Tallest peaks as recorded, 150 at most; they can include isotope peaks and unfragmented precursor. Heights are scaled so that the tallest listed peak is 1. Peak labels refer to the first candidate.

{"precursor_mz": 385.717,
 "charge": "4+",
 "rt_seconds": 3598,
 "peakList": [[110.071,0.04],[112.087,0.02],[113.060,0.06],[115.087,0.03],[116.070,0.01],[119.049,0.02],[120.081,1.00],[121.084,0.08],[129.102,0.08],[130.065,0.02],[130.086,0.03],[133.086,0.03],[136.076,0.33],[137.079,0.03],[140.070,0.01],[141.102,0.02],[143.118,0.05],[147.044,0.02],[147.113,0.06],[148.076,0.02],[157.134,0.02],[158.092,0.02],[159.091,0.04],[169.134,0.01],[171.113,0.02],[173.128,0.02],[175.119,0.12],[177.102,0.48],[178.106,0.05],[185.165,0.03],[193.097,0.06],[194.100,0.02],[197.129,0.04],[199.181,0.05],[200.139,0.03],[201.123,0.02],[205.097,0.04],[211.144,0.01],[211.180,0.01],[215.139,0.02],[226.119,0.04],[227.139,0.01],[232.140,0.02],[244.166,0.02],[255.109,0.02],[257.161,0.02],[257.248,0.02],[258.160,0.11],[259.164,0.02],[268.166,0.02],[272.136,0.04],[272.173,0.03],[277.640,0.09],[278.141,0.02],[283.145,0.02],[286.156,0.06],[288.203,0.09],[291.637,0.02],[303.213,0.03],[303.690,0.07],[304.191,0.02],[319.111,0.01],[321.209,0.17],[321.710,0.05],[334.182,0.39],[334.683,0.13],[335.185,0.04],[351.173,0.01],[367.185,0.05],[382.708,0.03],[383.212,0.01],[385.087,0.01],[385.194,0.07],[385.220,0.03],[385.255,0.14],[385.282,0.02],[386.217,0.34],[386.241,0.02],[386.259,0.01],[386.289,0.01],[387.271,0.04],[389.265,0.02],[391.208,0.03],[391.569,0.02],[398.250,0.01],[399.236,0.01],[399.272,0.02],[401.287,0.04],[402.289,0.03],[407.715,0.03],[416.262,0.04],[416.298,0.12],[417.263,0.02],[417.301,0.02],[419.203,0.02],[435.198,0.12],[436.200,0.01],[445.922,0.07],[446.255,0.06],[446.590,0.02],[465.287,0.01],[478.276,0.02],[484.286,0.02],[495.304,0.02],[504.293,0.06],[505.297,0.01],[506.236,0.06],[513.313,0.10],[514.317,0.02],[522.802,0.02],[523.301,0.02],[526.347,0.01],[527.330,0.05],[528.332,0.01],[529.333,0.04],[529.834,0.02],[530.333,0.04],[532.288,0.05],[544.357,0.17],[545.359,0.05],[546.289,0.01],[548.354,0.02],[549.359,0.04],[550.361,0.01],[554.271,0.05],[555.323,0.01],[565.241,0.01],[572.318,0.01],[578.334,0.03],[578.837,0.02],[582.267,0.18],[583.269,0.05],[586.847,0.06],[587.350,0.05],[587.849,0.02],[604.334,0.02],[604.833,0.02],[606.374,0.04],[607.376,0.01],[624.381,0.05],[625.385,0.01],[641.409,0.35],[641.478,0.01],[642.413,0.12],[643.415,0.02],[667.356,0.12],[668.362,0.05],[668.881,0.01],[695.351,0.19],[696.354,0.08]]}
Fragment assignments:
* 112.087 = imm R-NH3
* 120.081 = imm F
* 121.084 = imm F iso1
* 129.102 = y1-H2O
* 130.086 = y1-NH3
* 136.076 = imm Y
* 137.079 = imm Y iso1
* 147.113 = y1
* 177.102 = a2
* 178.106 = a2 iso1
* 200.139 = y3-NH3^2
* 205.097 = b2
* 211.144 = int LP
* 226.119 = int PQ
* 272.136 = int DR
* 303.213 = y2
* 321.209 = y5^2
* 321.710 = y5^2 iso1
* 391.569 = y9^3
* 398.250 = int QLR
* 399.272 = y3-NH3
* 416.298 = y3
* 417.263 = int RFL
* 417.301 = y3 iso1
* 419.203 = int DRF
* 435.198 = int YDR
* 436.200 = int YDR iso1
* 445.922 = y10^3
* 446.255 = y10^3 iso1
* 446.590 = y10^3 iso2
* 495.304 = int PQLR
* 514.317 = int RFLP
* 526.347 = y4-H2O
* 527.330 = y4-NH3
* 528.332 = y4-NH3 iso1
* 529.333 = y8^2
* 529.834 = y8^2 iso1
* 532.288 = int DRFL
* 544.357 = y4
* 545.359 = y4 iso1
* 554.271 = b9-NH3^2
* 578.334 = y9-NH3^2
* 578.837 = y9-NH3^2 iso1
* 582.267 = int FYDR
* 583.269 = int FYDR iso1
* 586.847 = y9^2
* 587.350 = y9^2 iso1
* 587.849 = y9^2 iso2
* 624.381 = y5-NH3
* 625.385 = y5-NH3 iso1
* 641.409 = y5
* 642.413 = y5 iso1
* 643.415 = y5 iso2
Peptide candidates:
#1 GFYDRFLPQLRK, probability 99%
Mods: none; Calculated mass: 1538.8358 Da; Intensity explained: 52%; From protein: 5-formyltetrahydrofolate cyclo-ligase (GQ588_11980, A0A857DL50); Neutral mass: 1538.839 Da

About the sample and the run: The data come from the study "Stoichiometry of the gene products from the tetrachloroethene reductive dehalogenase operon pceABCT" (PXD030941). Sample source (organism): Dehalobacter restrictus. The digest was prepared with trypsin. How were the spectra acquired? On Orbitrap Exploris 480, using HCD.